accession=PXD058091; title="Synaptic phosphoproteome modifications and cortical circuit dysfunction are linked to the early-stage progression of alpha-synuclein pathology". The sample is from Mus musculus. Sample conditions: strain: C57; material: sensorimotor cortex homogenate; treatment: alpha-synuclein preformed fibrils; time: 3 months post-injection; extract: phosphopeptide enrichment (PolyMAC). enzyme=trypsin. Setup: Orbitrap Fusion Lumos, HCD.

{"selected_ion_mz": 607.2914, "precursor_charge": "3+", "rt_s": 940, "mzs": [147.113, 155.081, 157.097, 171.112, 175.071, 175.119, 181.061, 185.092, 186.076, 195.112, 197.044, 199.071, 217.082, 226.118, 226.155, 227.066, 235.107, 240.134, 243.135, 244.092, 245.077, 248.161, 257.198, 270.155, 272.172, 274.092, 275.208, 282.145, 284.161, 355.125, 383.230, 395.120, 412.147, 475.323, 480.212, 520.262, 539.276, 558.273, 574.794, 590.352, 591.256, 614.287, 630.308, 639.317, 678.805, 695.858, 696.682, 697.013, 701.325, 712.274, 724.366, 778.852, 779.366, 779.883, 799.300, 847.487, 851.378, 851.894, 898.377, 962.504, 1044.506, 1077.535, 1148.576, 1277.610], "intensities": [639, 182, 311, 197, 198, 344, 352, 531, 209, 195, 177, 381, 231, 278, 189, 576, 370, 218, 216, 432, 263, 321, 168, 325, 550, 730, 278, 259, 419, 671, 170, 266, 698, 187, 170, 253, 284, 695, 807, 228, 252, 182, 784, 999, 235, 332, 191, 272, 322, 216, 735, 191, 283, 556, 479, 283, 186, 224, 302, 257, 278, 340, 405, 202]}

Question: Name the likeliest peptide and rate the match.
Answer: EDQGLEADDEKDSLKK - 99%

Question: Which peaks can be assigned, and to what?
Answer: y1 = 147.113, int(GL) = 171.112, a2 = 217.082, b2-H2O = 227.066, int(LE) = 243.135, int(DQ) = 244.092, b2 = 245.077, y2-H2O = 257.198, y2 = 275.208, b3-H2O = 355.125, b4-H2O = 412.147, y4 = 475.323, y9^2 = 539.276, y10^2 = 574.794, y5 = 590.352, y11-H2O^2 = 630.308, y11^2 = 639.317, y12^2 = 695.858, y13^2 = 724.366, y14-NH3^2 = 779.883, y7 = 847.487, y8 = 962.504, y9 = 1077.535, y10 = 1148.576, y11 = 1277.610

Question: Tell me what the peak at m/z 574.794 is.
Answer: m/z 574.794 = y10^2; the last 10 residues (ADDEKDSLKK), charge 2+.

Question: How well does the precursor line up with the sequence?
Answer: The calculated m/z comes out at 607.2900, for an error of +2.2 ppm.

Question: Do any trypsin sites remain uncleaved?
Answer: Missed cleavage count: 2; located after K11 and K15.

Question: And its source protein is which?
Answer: Isoform 3 of Rab GTPase-activating protein 1-like (Rabgap1l, A6H6A9-3), residues 281 to 296.